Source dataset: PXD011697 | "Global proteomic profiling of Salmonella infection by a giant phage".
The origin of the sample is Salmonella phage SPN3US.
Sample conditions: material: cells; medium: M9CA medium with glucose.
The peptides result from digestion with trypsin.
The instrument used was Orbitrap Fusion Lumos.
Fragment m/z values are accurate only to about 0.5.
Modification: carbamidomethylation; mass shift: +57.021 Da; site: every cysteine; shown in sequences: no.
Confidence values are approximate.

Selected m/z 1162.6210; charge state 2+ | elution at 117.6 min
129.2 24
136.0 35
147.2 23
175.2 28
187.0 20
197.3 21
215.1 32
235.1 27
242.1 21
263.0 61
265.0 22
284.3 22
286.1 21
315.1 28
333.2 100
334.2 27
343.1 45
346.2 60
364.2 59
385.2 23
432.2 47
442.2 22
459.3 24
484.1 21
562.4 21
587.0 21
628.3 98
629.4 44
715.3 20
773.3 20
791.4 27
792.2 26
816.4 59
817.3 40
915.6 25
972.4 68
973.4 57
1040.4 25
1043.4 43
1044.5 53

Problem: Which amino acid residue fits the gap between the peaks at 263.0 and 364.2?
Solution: It works out to 101.2, which fits threonine (T) (residue mass 101.0).

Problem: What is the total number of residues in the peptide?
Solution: 20 residues in total.

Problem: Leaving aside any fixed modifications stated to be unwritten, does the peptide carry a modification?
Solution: No, there is none to report.

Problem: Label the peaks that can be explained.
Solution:
| m/z | ion |
|---|---|
| 136.0 | imm(Y) |
| 147.2 | y1 |
| 235.1 | a2 |
| 263.0 | b2 |
| 315.1 | y2-H2O |
| 333.2 | y2 |
| 346.2 | b3-H2O |
| 364.2 | b3 |
| 432.2 | y3 |
| 459.3 | b4-H2O |
| 628.3 | y5 |
| 629.4 | y5 isotope |
| 715.3 | y6 |
| 773.3 | b6-H2O |
| 791.4 | b6 |
| 816.4 | y7 |
| 817.3 | y7 isotope |
| 915.6 | y8 |
| 972.4 | y9 |
| 1043.4 | y10 |

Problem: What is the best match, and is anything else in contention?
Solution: VYTLQWFETLAGVTSPVVWK (prob. 99%)